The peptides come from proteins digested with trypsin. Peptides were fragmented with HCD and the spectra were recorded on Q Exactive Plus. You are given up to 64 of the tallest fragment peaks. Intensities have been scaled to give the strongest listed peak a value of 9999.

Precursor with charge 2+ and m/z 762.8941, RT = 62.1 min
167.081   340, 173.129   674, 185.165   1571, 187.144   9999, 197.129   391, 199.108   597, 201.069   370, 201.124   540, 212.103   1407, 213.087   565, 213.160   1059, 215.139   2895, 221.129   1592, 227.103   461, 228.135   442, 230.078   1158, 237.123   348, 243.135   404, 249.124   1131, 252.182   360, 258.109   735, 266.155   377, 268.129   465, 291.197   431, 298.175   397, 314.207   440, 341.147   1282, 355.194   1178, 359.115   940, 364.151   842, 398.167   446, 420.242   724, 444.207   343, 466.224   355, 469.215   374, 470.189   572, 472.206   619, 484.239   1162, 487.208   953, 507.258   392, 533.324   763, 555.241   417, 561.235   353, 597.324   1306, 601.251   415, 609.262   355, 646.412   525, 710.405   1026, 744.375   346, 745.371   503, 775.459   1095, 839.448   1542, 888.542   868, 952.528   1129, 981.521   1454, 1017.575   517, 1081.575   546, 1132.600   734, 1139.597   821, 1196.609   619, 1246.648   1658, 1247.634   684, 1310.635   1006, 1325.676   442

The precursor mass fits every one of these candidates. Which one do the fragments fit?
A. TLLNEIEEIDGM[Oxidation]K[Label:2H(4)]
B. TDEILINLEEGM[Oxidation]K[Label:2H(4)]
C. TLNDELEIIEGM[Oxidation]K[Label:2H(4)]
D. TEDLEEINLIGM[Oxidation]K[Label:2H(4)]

Best fit: C

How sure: 99%
Peak identities: 187.14 is a2, 197.13 is b2-H2O, 215.14 is b2, 228.14 is internal-LN, 230.08 is internal-ND, 243.14 is internal-EL, 291.20 is y3-CH4SO, 298.18 is y2, 355.19 is y3, 420.24 is y4-CH4SO, 444.21 is b4, 466.22 is y4-H2O, 472.21 is internal-LNDE, 484.24 is y4, 533.32 is y5-CH4SO, 555.24 is b5-H2O, 597.32 is y5, 710.41 is y6, 839.45 is y7, 952.53 is y8, 1017.58 is y9-CH4SO, 1081.58 is y9, 1132.60 is y10-CH4SO, 1196.61 is y10, 1246.65 is y11-CH4SO, 1310.64 is y11